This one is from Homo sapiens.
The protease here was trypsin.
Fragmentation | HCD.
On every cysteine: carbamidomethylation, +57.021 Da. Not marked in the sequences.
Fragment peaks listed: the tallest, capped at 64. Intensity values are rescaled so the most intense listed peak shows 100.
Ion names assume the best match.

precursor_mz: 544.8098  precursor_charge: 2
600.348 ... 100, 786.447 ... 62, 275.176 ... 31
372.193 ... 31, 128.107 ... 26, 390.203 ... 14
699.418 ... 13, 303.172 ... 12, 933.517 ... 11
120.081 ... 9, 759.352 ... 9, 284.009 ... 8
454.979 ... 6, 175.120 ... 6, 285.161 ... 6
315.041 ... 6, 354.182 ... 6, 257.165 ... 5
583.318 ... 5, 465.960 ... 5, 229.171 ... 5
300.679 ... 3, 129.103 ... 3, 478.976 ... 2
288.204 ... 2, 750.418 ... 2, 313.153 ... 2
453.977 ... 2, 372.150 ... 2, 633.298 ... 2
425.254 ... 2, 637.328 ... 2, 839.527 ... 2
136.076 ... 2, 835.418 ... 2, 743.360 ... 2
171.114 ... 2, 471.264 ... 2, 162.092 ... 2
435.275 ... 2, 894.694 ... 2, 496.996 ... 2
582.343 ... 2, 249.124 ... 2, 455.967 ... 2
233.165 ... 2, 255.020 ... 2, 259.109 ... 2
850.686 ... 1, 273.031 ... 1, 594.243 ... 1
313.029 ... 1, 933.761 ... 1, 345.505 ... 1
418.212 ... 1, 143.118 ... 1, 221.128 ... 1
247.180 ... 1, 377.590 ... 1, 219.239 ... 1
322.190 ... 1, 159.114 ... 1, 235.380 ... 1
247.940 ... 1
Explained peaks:
120.081,F immonium
128.107,a(1)
175.120,y(1)
275.176,a(2)
285.161,b(2)-H2O
288.204,y(2)
300.679,y(5)++
303.172,b(2)
313.153,int. PSQ
372.193,b(3)-H2O
390.203,b(3)
471.264,b(4)-H2O
582.343,y(5)-H2O
583.318,y(5)-NH3
600.348,y(5)
699.418,y(6)
786.447,y(7)
933.517,y(8)
Peptide: [+42.0106]-LFSVPSQLR (99%)
Molecular formula: C50H81N13O14
Theoretical neutral mass: 1087.6026 Da
Measured neutral mass: 1087.605 Da